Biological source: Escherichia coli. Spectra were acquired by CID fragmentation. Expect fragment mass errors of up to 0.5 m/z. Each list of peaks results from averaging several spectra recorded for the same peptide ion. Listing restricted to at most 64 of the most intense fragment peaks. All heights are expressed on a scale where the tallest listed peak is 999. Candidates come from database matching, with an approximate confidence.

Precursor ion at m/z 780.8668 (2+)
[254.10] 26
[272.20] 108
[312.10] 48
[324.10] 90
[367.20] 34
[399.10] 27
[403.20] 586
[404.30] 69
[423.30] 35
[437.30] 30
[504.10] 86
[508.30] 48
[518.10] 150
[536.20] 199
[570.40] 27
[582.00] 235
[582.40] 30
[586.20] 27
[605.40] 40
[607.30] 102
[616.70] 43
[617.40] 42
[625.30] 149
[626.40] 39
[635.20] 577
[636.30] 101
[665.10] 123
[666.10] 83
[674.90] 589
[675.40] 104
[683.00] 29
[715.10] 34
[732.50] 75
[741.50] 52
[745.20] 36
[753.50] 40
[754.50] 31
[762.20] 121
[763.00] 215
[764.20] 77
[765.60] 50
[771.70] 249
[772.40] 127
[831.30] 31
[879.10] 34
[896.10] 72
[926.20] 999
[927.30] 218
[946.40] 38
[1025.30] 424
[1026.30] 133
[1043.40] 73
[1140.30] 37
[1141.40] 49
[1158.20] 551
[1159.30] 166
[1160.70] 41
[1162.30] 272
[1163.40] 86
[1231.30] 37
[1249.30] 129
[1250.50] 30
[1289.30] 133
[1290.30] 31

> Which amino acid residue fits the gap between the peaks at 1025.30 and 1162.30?
The gap amounts to 137.00; the matching residue is histidine (H) at residue mass 137.06.

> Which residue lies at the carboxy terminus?
Arginine (R).

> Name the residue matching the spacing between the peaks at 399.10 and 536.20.
Spacing 137.10 -> histidine (H), residue mass 137.06.

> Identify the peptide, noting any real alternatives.
PDVSHVFNFDMPR
Estimated probability: 0.99

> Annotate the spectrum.
y2 272.20
y3 403.20
y5 665.10
y7 926.20
y8 1025.30
y9 1162.30
y9++ 582.00
y10 1249.30
y10++ 625.30
y11++ 674.90
b3 312.10
b4 399.10
b5 536.20
b6 635.20
b8 896.10
b9 1043.40
b10 1158.20
b11 1289.30
y2-H2O 254.10
y6-NH3 762.20
y8-H2O++ 504.10
y10-H2O 1231.30
b8-NH3 879.10
b10-H2O 1140.30
b10-NH3 1141.40
y4 or b5-H2O 518.10
prec-H2O++ 771.70
y3 iso1 404.30
b6 iso1 636.30
y7 iso1 927.30
b10 iso1 1159.30
y9 iso1 1163.40
y10 iso1 1250.50
b11 iso1 1290.30

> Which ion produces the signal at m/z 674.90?
m/z: 674.90 | Ion: y11++ | Description: the last 11 residues (VSHVFNFDMPR), charge 2+

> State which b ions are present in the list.
b3, b4, b5, b6, b8, b9, b10 and b11.

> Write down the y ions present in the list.
y2, y3, y5, y7, y8, y9, y10 and y11.